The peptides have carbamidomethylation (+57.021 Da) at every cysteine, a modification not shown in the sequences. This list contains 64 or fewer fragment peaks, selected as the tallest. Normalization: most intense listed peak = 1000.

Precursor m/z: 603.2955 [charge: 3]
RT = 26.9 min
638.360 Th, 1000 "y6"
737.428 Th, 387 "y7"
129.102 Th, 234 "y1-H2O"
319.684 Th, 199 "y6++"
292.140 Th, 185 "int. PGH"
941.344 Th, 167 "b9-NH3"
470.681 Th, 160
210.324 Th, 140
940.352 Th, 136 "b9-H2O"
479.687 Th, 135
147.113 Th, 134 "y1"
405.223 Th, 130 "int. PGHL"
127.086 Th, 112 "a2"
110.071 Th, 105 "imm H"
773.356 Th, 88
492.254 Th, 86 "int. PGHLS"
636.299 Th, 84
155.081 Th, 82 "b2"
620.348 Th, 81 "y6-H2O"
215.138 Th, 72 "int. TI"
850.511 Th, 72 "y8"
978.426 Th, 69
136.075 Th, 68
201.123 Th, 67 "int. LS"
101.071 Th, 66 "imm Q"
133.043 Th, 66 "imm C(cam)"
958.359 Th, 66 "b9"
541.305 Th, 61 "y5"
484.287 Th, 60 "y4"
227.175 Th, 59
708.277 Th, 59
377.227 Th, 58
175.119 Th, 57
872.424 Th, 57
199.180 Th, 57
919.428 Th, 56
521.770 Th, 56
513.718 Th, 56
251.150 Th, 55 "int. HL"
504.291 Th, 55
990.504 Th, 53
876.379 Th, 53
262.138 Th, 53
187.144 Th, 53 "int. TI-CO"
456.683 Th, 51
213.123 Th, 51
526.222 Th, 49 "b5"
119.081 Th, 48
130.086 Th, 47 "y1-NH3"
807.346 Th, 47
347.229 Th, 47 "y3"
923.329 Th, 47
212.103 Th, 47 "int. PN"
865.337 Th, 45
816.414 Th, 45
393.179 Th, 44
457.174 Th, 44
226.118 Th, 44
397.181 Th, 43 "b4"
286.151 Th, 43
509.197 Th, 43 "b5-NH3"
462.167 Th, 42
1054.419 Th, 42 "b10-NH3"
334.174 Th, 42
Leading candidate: GPNQEGCNTIVPGHLSK - near certain
Mods: only the fixed ones
Elemental formula: C75H122N24O26S
Calculated monoisotopic mass: 1806.8683 Da
Backbone bonds with an ion: 10 of 16
From protein: Uncharacterized protein LOC116292757 (LOC116292757, A0A6P8HHW8)
Residues the ladder does not order: G1-P2, N3-Q4, G6-T9, L15-S16

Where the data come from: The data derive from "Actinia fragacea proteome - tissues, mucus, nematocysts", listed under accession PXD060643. In terms of species, the sample is from Actinia fragacea. Conditions of this sample: material: nematocysts; extract: SDT buffer protein extract, trypsin digest. The sample was digested using trypsin. Data were collected on Q Exactive HF.